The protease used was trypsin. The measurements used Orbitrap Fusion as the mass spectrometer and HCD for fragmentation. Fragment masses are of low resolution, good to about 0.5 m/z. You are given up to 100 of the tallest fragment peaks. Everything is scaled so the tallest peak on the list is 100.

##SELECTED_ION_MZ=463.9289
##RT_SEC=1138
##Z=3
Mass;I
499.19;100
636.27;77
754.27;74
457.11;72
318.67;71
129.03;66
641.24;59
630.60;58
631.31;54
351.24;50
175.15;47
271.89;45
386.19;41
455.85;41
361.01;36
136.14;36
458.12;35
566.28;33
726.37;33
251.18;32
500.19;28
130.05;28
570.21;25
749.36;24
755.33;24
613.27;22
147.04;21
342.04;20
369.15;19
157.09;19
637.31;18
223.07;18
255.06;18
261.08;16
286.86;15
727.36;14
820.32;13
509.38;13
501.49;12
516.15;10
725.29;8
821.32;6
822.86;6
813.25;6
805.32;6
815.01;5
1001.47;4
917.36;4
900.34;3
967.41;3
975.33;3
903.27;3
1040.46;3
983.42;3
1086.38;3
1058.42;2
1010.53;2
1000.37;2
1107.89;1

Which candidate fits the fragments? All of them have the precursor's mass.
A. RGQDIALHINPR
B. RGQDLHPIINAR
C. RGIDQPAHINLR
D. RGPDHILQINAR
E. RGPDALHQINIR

Choose A, RGQDIALHINPR. In terms of matched b and y ions, the counts are 14 for A, 7 for B, 3 for C, 3 for D and 1 for E.

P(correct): 99%
Fragment annotation: 499.19 (y4); 636.27 (y5); 754.27 (b7); 457.11 (b4); 318.67 (y5²⁺); 129.03 (a1); 641.24 (b6); 175.15 (y1); 271.89 (y2); 386.19 (y3); 500.19 (y4 iso1); 570.21 (b5); 749.36 (y6); 755.33 (b7 iso1); 613.27 (a6); 342.04 (b3); 157.09 (y1-H2O); 637.31 (y5 iso1); 255.06 (y2-NH3); 820.32 (y7); 821.32 (y7 iso1)